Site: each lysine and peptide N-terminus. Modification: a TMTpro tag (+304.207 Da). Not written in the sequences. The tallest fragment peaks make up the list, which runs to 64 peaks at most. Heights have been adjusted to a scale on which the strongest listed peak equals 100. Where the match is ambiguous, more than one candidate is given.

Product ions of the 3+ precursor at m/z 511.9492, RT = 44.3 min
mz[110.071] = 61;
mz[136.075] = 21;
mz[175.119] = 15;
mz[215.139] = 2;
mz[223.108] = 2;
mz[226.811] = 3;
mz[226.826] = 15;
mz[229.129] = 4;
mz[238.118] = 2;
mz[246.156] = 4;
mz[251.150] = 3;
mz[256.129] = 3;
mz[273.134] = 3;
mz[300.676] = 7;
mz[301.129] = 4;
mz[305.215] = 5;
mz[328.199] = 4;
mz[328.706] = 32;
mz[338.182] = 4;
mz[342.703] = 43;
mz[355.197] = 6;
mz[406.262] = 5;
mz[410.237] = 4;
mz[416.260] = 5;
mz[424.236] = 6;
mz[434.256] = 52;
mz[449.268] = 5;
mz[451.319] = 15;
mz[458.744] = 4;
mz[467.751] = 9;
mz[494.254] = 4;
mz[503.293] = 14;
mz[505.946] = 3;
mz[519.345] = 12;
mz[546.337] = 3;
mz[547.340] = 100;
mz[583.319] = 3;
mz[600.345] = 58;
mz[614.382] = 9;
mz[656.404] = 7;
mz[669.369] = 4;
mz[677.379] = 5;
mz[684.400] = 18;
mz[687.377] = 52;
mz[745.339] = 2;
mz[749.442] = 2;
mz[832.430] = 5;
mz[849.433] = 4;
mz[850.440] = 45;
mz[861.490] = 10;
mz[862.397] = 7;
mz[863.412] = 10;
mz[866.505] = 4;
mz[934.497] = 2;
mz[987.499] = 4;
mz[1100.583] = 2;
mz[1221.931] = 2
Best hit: ELHYSPSAVAR - high, 99%
PTMs: only the fixed ones; Theoretical neutral mass: 1532.8272 Da; Intensity explained: 81%; Measured neutral mass: 1532.826 Da
Annotation: 175.119 is y1; 246.156 is y2; 416.260 is y4; 503.293 is y5; 600.345 is y6; 300.676 is y6^2+; 687.377 is y7; 850.440 is y8; 987.499 is y9; 494.254 is y9^2+; 1100.583 is y10; 434.256 is b1; 547.340 is b2; 684.400 is b3; 342.703 is b3^2+; 424.236 is b4^2+; 934.497 is b5; 467.751 is b5^2+; 229.129 is y2-NH3; 328.199 is y3-NH3; 583.319 is y6-NH3; 669.369 is y7-H2O; 832.430 is y8-H2O; 458.744 is b5-H2O^2+; 406.262 is a1; 519.345 is a2; 656.404 is a3; 505.946 is precursor-H2O^3+; 238.118 is internal PSA-H2O; 251.150 is internal LH; 256.129 is internal PSA; 273.134 is internal HY-CO; 301.129 is internal HY; 355.197 is internal PSAV; 110.071 is imm(H); 136.075 is imm(Y); 305.215 is intact tag

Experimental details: Protease for the digest: trypsin. The instrument in this experiment was Orbitrap Fusion Lumos.